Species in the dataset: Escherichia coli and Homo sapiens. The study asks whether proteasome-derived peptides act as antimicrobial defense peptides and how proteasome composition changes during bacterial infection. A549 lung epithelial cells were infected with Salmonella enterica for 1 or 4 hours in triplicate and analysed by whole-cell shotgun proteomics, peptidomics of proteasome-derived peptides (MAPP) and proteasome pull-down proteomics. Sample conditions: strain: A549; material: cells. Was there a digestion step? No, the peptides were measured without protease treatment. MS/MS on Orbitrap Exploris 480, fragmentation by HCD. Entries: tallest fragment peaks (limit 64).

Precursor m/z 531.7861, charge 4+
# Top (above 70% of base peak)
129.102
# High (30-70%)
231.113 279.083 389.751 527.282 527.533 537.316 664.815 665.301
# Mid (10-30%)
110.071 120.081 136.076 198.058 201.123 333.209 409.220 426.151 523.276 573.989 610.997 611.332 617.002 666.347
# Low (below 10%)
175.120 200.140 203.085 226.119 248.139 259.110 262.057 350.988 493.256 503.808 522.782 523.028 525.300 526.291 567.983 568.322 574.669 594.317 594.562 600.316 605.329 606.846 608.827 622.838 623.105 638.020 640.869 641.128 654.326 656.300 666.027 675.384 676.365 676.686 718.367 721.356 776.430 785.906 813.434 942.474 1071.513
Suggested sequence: QFEENGRKEIDIKKYAR (99%)
PTMs: none
Calculated mass: 2123.1124 Da
Precursor mass error: +1.4 ppm
Matched intensity: 47%
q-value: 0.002
Source protein: T-complex protein 1 subunit gamma (CCT3, P49368)
Protein positions: 184-200
Labelled peaks:
mz,ion
175.12,y1
409.22,y3
537.32,y4
333.21,y5^2+
389.75,y6^2+
503.81,y8^2+
568.32,y9^2+
573.99,y14^3+
617.00,y15^3+
666.03,y16^3+
259.11,b2-NH3
664.82,b11-H2O^2+
665.30,b11-NH3^2+
721.36,b12-H2O^2+
785.91,b13-NH3^2+
248.14,a2
527.28,parent-H2O^4+
527.53,parent-NH3^4+
120.08,imm F
136.08,imm Y